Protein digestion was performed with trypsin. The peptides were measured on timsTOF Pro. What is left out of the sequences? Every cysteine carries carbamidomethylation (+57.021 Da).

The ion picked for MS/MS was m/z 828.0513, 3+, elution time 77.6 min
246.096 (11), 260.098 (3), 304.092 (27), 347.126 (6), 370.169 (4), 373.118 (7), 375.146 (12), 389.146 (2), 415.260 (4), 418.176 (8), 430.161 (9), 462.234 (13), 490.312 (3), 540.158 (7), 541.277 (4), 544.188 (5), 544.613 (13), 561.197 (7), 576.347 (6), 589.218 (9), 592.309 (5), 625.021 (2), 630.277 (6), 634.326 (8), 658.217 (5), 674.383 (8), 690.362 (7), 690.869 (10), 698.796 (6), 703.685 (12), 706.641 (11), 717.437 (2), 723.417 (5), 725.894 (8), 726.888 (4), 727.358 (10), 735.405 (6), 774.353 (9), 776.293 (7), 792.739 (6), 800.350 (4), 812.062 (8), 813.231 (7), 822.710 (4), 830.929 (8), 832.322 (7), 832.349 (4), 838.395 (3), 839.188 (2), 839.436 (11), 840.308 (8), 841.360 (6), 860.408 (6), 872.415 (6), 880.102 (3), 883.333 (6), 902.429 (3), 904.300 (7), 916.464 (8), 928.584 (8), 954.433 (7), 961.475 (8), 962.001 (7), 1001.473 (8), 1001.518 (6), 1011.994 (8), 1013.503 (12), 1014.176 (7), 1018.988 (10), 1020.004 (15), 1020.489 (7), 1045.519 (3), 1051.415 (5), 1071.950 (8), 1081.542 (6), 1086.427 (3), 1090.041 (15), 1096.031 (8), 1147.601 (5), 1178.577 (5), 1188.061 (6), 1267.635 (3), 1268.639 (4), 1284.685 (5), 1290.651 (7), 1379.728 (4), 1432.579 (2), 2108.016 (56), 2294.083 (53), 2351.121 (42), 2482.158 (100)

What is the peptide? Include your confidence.
- MGDAADDENLALSDFDKVLWEK - 0.99

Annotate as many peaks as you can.
2108.016 -> y18; 2294.083 -> y20; 2351.121 -> y21; 304.092 -> b3; 1090.041 -> y19²⁺; 462.234 -> y3; 839.436 -> y14²⁺; 690.869 -> y11²⁺ isotope; 1018.988 -> y17²⁺; 725.894 -> y12²⁺; 830.929 -> y14-NH3²⁺; 961.475 -> y16²⁺; 674.383 -> y5; 561.197 -> b6; 690.362 -> y11²⁺; 954.433 -> b18²⁺; 658.217 -> b7-H2O; 1379.728 -> y11; 1045.519 -> y18-H2O²⁺

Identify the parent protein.
CubicO group peptidase, beta-lactamase class C family (SAMN05444388_102558, A0A1M5JJ43), residues 329 to 350.

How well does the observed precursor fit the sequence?
The theoretical m/z is 828.0529, which gives an error of -2.0 ppm.

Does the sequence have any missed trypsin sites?
Cleavage did not occur after K17; the total is 1.

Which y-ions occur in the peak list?
y3, y5, y11, y12, y14, y16, y17, y18, y19, y20 and y21.